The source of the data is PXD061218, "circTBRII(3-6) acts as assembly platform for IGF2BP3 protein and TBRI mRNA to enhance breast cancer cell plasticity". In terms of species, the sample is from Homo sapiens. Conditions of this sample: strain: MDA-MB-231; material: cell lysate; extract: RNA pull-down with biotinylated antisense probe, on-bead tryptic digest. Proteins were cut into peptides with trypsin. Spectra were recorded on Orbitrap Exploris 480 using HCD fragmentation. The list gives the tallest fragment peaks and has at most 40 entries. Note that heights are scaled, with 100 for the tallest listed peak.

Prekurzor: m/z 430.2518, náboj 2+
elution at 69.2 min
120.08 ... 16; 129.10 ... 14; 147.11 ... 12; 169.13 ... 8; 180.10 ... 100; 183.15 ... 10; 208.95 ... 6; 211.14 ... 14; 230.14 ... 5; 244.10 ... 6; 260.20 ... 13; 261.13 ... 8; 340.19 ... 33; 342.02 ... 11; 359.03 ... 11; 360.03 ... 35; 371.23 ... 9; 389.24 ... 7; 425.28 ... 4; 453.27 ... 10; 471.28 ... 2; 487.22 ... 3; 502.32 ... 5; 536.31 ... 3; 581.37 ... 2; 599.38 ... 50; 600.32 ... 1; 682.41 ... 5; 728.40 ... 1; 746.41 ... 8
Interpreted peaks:
* 147.11 = y1 +K
* 260.20 = y2 +L
* 389.24 = y3 +E
* 502.32 = y4 +L
* 599.38 = y5 +P
* 746.41 = y6 +M(ox)
* 261.13 = b2 +IM(ox)
* 129.10 = y1-H2O
* 371.23 = y3-H2O
* 581.37 = y5-H2O
* 682.41 = y6-CH4SO
* 728.40 = y6-H2O
* 536.31 = b5-CH4SO
* 340.19 = int(PLE)
* 453.27 = int(PLEL)
Sequences that fit:
* IM(ox)PLELK: very strong
Elemental formula: C39H70N8O11S
Source protein: DNA replication ATP-dependent helicase/nuclease DNA2 (DNA2, P51530)
Residues: 294-300
Taxon: Homo sapiens
Residues whose order the peaks leave open: none